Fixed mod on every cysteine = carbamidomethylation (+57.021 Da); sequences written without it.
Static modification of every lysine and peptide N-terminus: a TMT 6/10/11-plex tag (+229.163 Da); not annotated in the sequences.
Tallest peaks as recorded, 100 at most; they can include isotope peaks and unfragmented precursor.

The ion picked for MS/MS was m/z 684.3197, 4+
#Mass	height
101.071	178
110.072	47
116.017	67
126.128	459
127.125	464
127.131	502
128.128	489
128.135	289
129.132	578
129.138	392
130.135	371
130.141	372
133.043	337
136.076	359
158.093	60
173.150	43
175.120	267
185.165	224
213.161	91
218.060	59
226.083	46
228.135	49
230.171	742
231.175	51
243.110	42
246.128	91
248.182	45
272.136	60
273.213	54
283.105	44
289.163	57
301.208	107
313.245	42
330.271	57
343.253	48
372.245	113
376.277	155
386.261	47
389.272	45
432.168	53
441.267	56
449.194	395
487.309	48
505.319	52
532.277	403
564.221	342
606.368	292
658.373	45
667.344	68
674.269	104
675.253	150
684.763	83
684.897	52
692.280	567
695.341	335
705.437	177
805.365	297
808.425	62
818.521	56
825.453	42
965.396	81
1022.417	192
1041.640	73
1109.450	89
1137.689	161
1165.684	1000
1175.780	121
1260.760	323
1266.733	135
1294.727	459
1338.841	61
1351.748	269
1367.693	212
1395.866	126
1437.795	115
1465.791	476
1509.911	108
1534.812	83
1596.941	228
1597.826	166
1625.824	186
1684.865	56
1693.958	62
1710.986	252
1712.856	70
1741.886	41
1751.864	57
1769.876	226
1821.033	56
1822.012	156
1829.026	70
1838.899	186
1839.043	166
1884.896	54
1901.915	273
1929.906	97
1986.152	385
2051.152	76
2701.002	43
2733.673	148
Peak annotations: 101.071 [immonium Q], 126.128 [tag reporter], 127.125 [tag reporter], 127.131 [tag reporter], 128.128 [tag reporter], 128.135 [tag reporter], 129.132 [tag reporter], 129.138 [tag reporter], 130.135 [tag reporter], 130.141 [tag reporter], 133.043 [immonium C(cam)], 136.076 [immonium Y], 158.093 [y1-NH3], 175.120 [y1], 218.060 [int(GC)], 230.171 [intact tag], 231.175 [intact tag+i], 272.136 [y2-NH3], 273.213 [a1], 289.163 [y2], 301.208 [b1], 372.245 [b2], 432.168 [y3-NH3], 449.194 [y3], 487.309 [int(KE)], 532.277 [b3], 564.221 [y4], 658.373 [int(KEGN)], 667.344 [a4], 674.269 [y5-H2O], 675.253 [y5-NH3], 692.280 [y5], 695.341 [b4], 805.365 [y6], 808.425 [b5], 965.396 [y7], 1022.417 [y8], 1109.450 [y9], 1137.689 [a6], 1165.684 [b6], 1266.733 [a7], 1294.727 [b7], 1351.748 [b8], 1437.795 [a9], 1465.791 [b9], 1597.826 [a10], 1625.824 [b10], 1684.865 [a11], 1712.856 [b11], 1741.886 [a12], 1751.864 [b12-H2O], 1769.876 [b12], 1901.915 [a13], 1929.906 [b13]
Leading candidate: AACYLKEGNCSGCIQDCNR
Certainty: 0.99
Modified residues: only the fixed ones
Monoisotopic mass: 2733.2497 Da
Bond coverage: 18 of 18
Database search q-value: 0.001
Taxon: Homo sapiens
Neutral mass: 2733.250 Da

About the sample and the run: Organism of origin: Homo sapiens. Recorded for this sample: strain: iPSC line with NKX2-1 GFP and SFTPC tdTomato reporters; material: iPSC-derived alveolar epithelial type 2 cells; genotype: doxycycline-inducible KRAS G12D in AAVS1; extract: whole proteome; tmt mix: doxycycline vs vehicle. Proteolysis: trypsin. What were the spectra measured on? Q Exactive HF-X. Note that fragments of known charge are reported as if singly charged.